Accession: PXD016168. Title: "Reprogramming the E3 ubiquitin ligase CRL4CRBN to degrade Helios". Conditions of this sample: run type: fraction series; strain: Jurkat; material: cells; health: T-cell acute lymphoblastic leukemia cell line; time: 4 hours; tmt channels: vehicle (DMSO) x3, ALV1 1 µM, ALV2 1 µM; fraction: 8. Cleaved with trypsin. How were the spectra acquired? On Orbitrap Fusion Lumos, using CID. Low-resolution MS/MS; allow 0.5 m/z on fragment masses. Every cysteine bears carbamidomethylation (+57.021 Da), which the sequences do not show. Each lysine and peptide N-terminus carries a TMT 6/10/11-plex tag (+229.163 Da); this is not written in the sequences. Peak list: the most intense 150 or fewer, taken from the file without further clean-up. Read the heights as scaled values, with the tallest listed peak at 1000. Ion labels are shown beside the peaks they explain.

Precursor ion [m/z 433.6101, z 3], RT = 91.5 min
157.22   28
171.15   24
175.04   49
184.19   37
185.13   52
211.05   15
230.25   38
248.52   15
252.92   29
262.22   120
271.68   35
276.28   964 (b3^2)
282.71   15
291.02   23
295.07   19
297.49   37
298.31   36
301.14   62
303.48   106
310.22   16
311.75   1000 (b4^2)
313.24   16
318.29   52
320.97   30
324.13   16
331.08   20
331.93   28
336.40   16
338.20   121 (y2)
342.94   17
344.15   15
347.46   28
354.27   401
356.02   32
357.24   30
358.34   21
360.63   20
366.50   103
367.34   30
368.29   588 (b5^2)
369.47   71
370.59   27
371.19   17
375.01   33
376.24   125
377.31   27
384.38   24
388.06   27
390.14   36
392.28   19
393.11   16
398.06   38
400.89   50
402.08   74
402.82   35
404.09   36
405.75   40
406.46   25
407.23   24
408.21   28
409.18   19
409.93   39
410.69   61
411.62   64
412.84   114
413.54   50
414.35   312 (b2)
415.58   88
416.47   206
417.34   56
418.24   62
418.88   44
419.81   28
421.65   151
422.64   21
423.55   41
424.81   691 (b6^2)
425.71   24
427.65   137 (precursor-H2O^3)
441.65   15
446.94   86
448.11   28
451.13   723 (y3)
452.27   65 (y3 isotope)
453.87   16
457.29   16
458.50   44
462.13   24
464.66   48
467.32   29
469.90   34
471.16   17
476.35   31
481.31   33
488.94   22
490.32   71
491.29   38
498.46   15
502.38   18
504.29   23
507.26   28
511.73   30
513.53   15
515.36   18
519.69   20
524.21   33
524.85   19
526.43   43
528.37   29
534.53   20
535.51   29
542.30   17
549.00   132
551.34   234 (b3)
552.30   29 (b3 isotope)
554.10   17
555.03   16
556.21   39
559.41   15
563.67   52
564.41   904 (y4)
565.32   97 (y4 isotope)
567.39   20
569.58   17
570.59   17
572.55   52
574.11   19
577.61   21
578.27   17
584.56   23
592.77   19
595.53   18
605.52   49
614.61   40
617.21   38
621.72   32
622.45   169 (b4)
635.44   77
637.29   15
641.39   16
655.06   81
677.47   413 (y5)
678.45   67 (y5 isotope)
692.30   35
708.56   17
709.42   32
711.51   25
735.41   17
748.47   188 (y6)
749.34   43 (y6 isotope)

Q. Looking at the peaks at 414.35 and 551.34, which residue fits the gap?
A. The residue matching the gap of 136.99 is histidine (H), residue mass 137.06.

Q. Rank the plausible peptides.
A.
1. AIHAILLYR, 99%

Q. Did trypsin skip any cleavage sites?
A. None were missed.

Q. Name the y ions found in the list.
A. y2, y3, y4, y5 and y6.

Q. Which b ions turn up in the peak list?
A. b2, b3, b4, b5 and b6.

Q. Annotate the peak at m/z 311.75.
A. m/z 311.75 is b4^2: the first 4 residues (AIHA), charge 2+.